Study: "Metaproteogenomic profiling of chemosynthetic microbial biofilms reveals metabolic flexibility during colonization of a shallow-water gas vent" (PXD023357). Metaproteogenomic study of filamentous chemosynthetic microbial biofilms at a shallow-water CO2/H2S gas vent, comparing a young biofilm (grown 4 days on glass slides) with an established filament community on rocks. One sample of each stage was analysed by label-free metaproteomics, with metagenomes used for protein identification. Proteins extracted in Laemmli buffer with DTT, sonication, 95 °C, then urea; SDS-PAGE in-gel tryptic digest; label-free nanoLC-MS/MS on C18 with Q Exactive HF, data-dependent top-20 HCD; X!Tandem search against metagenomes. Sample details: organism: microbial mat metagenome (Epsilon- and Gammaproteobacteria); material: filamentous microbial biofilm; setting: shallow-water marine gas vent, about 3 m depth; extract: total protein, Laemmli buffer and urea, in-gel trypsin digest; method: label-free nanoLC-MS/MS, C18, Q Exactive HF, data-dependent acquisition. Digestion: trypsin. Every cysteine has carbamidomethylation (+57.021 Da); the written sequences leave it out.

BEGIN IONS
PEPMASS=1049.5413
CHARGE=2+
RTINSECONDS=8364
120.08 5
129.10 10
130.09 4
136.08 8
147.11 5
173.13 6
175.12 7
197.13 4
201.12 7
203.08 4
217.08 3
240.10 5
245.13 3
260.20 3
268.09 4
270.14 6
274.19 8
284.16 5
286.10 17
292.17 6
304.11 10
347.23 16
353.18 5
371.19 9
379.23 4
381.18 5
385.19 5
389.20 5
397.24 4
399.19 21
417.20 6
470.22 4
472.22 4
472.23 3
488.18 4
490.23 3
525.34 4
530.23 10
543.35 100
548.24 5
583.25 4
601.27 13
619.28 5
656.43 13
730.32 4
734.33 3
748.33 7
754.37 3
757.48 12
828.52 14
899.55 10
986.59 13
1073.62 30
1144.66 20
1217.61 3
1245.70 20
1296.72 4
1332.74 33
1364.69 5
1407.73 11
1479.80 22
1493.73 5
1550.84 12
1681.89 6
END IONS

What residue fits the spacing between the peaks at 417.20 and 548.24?
The two peaks differ by 131.04; this matches methionine (M), residue mass 131.04.

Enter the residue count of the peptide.
Peptide length = 21 residues.

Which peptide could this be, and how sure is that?
ESSIMAFSTASSAATLPVSLK
Reliability: firm, 99%

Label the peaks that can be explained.
543.35 → y5
1332.74 → y14
1073.62 → y11
1479.80 → y15
399.19 → b4-H2O
1144.66 → y12
1245.70 → y13
286.10 → b3-H2O
347.23 → y3
828.52 → y8
656.43 → y6
986.59 → y10
601.27 → b6-H2O
1550.84 → y16
757.48 → y7
899.55 → y9
129.10 → y1-H2O
304.11 → b3
530.23 → b5-H2O
748.33 → b7-H2O
201.12 → internal SI
173.13 → internal SI-CO
1681.89 → y17
417.20 → b4
147.11 → y1
619.28 → b6
389.20 → a4
120.08 → Imm-F
284.16 → internal PVS
548.24 → b5
397.24 → internal LPVS
525.34 → y5-H2O
203.08 → internal MA
130.09 → y1-NH3
197.13 → internal PV
260.20 → y2
217.08 → b2
245.13 → internal IM